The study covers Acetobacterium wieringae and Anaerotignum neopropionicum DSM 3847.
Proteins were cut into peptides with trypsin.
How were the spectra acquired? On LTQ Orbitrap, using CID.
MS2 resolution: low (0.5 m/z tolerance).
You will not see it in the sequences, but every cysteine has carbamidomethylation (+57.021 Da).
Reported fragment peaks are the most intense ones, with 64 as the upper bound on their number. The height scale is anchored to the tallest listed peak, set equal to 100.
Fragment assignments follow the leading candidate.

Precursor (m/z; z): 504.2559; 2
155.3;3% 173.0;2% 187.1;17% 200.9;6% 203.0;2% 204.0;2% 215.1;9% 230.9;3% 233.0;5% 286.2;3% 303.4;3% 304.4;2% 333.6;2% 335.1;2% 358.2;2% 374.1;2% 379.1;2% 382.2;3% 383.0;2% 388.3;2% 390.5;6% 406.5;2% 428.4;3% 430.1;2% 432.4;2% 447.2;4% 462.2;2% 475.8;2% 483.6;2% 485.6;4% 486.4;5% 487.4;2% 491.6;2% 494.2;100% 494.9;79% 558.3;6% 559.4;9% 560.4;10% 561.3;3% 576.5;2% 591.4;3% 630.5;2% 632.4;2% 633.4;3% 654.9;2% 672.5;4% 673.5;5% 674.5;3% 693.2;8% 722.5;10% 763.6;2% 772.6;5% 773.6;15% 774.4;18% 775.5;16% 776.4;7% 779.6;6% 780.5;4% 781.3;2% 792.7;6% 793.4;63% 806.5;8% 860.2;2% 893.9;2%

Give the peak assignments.
y5: 591.4
y6 +M: 722.5
y7 +A: 793.4
b2 +TL: 215.1
b3 +A: 286.2
b7: 774.4
a2: 187.1
p-18^2: 494.9

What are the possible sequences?
TLAMEEVSK
Assignment confidence: very high, 98%

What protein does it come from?
Acyl-CoA dehydrogenase (acdA_1, A0A136WBL6, Anaerotignum neopropionicum), residues 70 to 78.